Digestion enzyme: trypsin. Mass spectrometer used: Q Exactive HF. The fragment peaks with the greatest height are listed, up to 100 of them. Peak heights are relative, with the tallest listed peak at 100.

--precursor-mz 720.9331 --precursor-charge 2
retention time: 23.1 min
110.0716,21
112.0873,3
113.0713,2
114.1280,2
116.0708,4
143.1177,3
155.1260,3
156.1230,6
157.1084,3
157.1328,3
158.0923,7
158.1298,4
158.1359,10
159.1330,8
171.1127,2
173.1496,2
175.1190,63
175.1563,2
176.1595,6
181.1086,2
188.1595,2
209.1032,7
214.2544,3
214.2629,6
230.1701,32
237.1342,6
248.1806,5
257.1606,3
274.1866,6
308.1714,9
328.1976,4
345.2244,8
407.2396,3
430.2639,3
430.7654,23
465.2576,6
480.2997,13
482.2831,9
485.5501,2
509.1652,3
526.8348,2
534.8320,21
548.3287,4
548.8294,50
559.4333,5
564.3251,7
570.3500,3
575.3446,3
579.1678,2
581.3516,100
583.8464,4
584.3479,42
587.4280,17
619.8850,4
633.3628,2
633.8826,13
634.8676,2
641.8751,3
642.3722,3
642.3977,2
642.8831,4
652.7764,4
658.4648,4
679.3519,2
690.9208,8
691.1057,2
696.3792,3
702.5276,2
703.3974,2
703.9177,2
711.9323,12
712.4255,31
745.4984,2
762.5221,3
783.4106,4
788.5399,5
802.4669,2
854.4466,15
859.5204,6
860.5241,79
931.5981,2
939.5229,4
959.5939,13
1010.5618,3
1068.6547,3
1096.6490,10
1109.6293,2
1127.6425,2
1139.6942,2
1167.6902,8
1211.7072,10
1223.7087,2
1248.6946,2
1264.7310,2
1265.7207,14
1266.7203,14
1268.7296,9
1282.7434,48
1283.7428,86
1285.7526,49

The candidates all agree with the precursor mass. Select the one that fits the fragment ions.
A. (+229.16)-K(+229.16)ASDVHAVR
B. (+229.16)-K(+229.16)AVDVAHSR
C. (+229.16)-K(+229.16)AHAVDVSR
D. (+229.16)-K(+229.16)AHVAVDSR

Option A. Series b and y, matched ions: 20 for A, 7 for B, 7 for C and 7 for D.

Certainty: 99%
Fragment assignments: y1 at 175.1190 | y2 at 274.1866 | y3 at 345.2244 | y4 at 482.2831 | y5 at 581.3516 | y6 at 696.3792 | y7 at 783.4106 | y8 at 854.4466 | b1 at 587.4280 | b2 at 658.4648 | b3 at 745.4984 | b4 at 860.5241 | b4++ at 430.7654 | b5 at 959.5939 | b5++ at 480.2997 | b6 at 1096.6490 | b6++ at 548.8294 | b7 at 1167.6902 | b7++ at 584.3479 | b8++ at 633.8826 | y1-H2O at 157.1084 | y1-NH3 at 158.0923 | y2-NH3 at 257.1606 | y3-NH3 at 328.1976 | y4-NH3 at 465.2576 | y5-NH3 at 564.3251 | y6-NH3 at 679.3519 | b7-H2O++ at 575.3446 | a1 at 559.4333 | a5 at 931.5981 | a6 at 1068.6547 | a7 at 1139.6942 | p-H2O++ at 711.9323 | p-NH3++ at 712.4255 | int(AV-CO) at 143.1177 | int(AV) at 171.1127 | int(HA-CO) at 181.1086 | int(HA) at 209.1032 | int(VH) at 237.1342 | int(VHA) at 308.1714 | int(VHAV) at 407.2396 | imm H at 110.0716 | imm R-NH3 at 112.0873 | intact tag at 230.1701